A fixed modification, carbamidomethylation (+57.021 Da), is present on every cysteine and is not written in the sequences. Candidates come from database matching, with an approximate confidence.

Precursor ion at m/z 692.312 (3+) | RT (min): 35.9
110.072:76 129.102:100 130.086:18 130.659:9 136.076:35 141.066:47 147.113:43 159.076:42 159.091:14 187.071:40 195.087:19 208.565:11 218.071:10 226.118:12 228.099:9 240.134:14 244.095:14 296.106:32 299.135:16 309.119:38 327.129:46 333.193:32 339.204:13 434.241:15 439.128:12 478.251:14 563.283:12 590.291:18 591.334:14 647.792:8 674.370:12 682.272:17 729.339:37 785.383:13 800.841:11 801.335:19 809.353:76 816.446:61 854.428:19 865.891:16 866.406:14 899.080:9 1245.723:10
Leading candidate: ADGTICYDSTHYKETWK (high)
Elemental formula: C91H131N23O31S | Monoisotopic mass: 2073.9102 Da | Explained intensity: 62% | Protein: Aldo-keto reductase family 1 member A1 (AKR1A1, P14550) | Residues: 129-145 | Termini: one end was not made by the enzyme
Annotated peaks:
* 110.07 = Imm-H
* 129.10 = y(1)-H2O+
* 130.09 = y(1)-NH3+
* 136.08 = Imm-Y
* 147.11 = y(1)+
* 159.08 = a(2)+
* 159.09 = Imm-W
* 187.07 = b(2)+
* 244.10 = b(3)+
* 327.13 = b(4)-H2O+
* 333.19 = y(2)+
* 434.24 = y(3)+
* 439.13 = int(CYD)
* 563.28 = y(4)+
* 590.29 = y(9)++
* 729.34 = y(11)++
* 800.84 = y(12)-NH3++
* 809.35 = y(12)++
* 854.43 = y(6)+
* 865.89 = y(13)++

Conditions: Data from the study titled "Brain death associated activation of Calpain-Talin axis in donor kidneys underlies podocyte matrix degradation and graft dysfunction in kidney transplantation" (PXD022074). Origin (species): Homo sapiens. Proteins were cut into peptides with trypsin. Analysis was carried out on Q Exactive HF.